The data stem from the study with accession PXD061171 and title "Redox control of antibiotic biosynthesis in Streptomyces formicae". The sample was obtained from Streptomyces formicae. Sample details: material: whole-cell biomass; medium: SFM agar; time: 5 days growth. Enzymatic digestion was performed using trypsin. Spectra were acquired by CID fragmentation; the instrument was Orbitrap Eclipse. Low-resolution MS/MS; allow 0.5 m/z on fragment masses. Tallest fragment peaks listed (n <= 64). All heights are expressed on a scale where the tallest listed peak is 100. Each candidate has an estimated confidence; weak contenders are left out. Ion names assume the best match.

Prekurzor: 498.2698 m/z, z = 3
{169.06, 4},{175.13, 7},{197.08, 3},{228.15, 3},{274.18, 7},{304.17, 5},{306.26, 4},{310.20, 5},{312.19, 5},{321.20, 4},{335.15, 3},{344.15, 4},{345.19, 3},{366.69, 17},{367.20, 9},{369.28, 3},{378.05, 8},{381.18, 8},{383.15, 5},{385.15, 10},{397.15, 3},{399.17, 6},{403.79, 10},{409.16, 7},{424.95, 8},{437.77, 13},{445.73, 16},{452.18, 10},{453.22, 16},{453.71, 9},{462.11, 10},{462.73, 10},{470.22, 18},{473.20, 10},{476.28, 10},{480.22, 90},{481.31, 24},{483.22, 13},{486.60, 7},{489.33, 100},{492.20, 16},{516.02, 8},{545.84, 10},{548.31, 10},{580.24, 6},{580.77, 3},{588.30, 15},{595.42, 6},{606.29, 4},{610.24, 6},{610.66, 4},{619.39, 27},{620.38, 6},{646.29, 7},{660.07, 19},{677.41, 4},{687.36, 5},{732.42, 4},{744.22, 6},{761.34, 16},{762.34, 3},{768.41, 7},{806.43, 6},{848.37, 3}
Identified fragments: y1 (175.13), y2 (304.17), y5 (646.29), y6 (761.34), y6^2 (381.18), y7^2 (437.77), y8^2 (473.20), b3 (548.31), b4 (619.39), b5 (732.42), b5^2 (366.69), b8^2 (545.84), b9^2 (595.42), b10^2 (660.07), y3-H2O (385.15), b4 iso1 (620.38), y6 iso1 (762.34)
Top candidate: [TMTpro]-TAAAIDNEVER
Probability: 99%
Other candidates: none close
Mods: a TMTpro tag on the N-terminus; Calculated monoisotopic mass: 1491.7854 Da; Cleavages seen: 7 of 10; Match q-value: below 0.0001; Source protein: Peptidase S8/S53 domain-containing protein (KY5_3092, A0A291Q8I4); Residues: 615-625; Precursor neutral mass: 1491.788 Da